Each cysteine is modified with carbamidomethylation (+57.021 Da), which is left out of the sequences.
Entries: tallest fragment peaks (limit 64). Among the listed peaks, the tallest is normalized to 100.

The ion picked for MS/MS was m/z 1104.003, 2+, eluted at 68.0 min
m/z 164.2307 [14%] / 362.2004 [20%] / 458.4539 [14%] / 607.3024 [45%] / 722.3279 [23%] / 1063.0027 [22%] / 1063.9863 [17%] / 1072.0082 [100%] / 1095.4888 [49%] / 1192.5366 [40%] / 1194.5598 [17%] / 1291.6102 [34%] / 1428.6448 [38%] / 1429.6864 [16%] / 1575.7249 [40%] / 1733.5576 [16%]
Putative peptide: AM(ox)GENIFHVNENIDSGTNTK
Conf.: 90%
PTMs: oxidation on M2; Molecular formula: C91H143N27O35S; Calculated monoisotopic mass: 2205.9961 Da; Intensity explained: 57%; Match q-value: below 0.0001; Neutral mass: 2205.991 Da
Peak identities: 362.2004 (y3) | 607.3024 (y6) | 722.3279 (y7) | 1095.4888 (precursor-NH3++) | 1192.5366 (y11) | 1291.6102 (y12) | 1428.6448 (y13) | 1575.7249 (y14)

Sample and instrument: Sample from Bacillus atrophaeus ATCC 9372. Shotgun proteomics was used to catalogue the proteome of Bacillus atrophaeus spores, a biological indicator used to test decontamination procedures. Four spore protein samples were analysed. Recorded for this sample: strain: ATCC 9372; material: spores; extract: SDS-PAGE single band, trypsin digest. The proteins were cleaved with trypsin. For these measurements the instrument was Q Exactive HF.